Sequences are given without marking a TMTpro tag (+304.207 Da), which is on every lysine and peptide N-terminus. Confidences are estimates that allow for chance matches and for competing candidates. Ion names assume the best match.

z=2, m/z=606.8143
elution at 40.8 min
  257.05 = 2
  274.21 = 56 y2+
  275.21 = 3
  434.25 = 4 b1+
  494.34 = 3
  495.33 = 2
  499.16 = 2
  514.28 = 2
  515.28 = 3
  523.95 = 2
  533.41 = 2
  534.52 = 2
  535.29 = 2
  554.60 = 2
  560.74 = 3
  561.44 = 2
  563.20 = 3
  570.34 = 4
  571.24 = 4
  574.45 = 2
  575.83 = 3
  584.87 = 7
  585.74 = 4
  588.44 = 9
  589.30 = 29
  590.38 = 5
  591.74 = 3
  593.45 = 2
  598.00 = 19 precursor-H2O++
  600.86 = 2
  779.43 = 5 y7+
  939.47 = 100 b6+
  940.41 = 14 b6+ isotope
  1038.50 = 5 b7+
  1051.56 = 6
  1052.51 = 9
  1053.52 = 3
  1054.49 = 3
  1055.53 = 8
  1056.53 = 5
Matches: {"EMGTTDVR": 0.85}
Modifications: only the fixed ones
Chemical formula: C43[13C]7H86N12[15N]2O18S
Share of listed intensity explained: 59%
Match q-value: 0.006
Protein: Large ribosomal subunit protein eL31 (RpL31, Q9V597)
Position in protein: 53-60
Protein's organism: Drosophila melanogaster
Measured neutral mass: 1211.614 Da
Residues the ladder does not order: M2-D6

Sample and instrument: Taxon: Drosophila melanogaster. Conditions of this sample: material: larval brain; extract: streptavidin pull-down of biotinylated proteins. Proteins were proteolysed with trypsin. Mass spectrometer Orbitrap Fusion Lumos, fragmentation CID. Fragments were measured at unit resolution, so match them within 0.5 m/z.